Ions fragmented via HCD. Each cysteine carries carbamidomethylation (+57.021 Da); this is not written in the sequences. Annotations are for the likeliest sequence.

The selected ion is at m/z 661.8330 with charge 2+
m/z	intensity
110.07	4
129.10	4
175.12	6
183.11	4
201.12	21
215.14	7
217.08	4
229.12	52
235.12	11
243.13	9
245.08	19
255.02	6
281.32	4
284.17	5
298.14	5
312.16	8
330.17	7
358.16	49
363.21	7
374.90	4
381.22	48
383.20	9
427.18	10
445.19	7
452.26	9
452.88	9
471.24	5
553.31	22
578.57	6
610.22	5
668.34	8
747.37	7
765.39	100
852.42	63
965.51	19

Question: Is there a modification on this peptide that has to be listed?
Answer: Yes, deamidation on N7.

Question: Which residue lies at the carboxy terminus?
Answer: It is lysine (K).

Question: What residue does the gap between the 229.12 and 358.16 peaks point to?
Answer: The residue mass of glutamate (E) is 129.04, which matches the gap of 129.04.

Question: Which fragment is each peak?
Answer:
mz,ion
284.17,y2 +HK
381.22,y3 +P
452.26,y4 +A
553.31,y5 +T
668.34,y6 +N[Deamidated]
765.39,y7 +P
383.20,y7(2+)
852.42,y8 +S
965.51,y9 +L
229.12,b2 +LD
358.16,b3 +E
471.24,b4 +L
129.10,y1-18
363.21,y3-18
747.37,y7-18
201.12,a2
330.17,a3
215.14,int. EL-28
217.08,int. N[Deamidated]T
235.12,int. PH
243.13,int. EL
245.08,int. DE
445.19,int. DELS
110.07,imm(H)

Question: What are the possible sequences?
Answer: LDELSPN[Deamidated]TAPHK
Est. probability: 99%